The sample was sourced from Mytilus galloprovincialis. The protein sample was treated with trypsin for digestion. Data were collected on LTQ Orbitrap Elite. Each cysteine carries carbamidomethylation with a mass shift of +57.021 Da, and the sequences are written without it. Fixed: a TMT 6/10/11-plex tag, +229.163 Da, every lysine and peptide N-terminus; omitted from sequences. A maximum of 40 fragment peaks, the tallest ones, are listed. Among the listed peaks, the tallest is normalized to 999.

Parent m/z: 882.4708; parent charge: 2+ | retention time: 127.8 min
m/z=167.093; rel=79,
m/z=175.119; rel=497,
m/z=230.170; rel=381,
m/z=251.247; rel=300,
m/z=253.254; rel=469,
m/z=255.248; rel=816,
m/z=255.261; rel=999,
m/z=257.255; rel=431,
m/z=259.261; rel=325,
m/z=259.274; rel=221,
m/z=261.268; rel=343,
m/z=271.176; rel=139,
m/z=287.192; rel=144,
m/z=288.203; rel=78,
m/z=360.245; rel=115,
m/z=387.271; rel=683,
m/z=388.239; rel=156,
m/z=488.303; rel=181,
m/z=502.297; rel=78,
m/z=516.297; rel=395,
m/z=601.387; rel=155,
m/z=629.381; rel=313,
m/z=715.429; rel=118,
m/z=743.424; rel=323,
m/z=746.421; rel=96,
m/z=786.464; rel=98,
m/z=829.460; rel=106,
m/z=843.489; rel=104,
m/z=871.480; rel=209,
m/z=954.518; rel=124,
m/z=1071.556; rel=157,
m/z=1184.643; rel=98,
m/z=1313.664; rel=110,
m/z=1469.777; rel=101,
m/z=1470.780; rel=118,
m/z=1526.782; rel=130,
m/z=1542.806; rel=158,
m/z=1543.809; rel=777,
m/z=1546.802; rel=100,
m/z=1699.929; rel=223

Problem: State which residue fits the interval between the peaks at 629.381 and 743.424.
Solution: They sit 114.043 apart, and that matches asparagine (N) (residue mass 114.043).

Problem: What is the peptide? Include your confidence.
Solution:
1) GTQLNQM[Oxidation]MIDVLR, good

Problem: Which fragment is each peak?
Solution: y3+ = 387.271; y1+ = 175.119; b3+ = 516.297; intact tag = 230.170; b5+ = 743.424; b4+ = 629.381; b6+ = 871.480; a3+ = 488.303; y9-CH4SO+ = 1071.556; b2+ = 388.239; a4+ = 601.387; b1+ = 287.192; y2-NH3+ = 271.176; b7-CH4SO+ = 954.518; a5+ = 715.429; a2+ = 360.245; b10-CH4SO+ = 1313.664; y7-CH4SO+ = 829.460; a6+ = 843.489; y10-CH4SO+ = 1184.643; y6+ = 746.421; y4+ = 502.297; y2+ = 288.203

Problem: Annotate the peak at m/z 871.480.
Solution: The ion b6+ accounts for m/z 871.480: the first 6 residues (GTQLNQ), charge 1+.

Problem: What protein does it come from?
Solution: Collagen, type VI, alpha (MGAL_10B062015, A0A8B6DPQ7), residues 149 to 161; it is shared, with other genes numbering 1.